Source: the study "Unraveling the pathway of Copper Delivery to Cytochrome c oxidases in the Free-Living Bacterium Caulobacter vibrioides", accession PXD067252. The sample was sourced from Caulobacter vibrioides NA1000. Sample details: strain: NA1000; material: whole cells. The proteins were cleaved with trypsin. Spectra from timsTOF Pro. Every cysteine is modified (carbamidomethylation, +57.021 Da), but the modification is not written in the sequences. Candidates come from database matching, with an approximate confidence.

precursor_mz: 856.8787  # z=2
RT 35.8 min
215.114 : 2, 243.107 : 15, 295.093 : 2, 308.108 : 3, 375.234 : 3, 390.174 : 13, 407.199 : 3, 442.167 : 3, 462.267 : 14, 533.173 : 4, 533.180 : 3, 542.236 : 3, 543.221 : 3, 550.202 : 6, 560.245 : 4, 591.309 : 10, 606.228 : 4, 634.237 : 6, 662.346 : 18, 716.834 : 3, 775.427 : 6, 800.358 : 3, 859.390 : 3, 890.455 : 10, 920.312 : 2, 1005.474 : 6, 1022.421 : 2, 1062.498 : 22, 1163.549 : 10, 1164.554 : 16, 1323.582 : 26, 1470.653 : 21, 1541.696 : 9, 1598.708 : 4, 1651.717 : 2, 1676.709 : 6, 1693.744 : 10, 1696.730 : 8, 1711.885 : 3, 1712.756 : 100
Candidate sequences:
1. NGAFCTGDDLAESLSR (prob. 99%)
Mods: only the fixed ones | Calculated monoisotopic mass: 1711.7472 Da | Error: -2.5 ppm | Share of listed intensity explained: 79% | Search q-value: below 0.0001 | Source protein: Enoyl-CoA hydratase/isomerase (CCNA_03180, A0A0H3CBM9) | Residues: 54-69 | Taxon: Caulobacter vibrioides | Observed mass: 1711.743 Da | Residues whose order the peaks leave open: L14-R16
Annotation: a3 (215.114), b3 (243.107), internal-FC (308.108), y3 (375.234), b4 (390.174), y4 (462.267), b5-NH3 (533.180), b5 (550.202), y5 (591.309), b6-NH3 (634.237), y6 (662.346), y7 (775.427), y8 (890.455), b9-H2O (920.312), y9 (1005.474), y10 (1062.498), y11 (1163.549), y12 (1323.582), y13 (1470.653), y14 (1541.696), y15 (1598.708), parent (1712.756)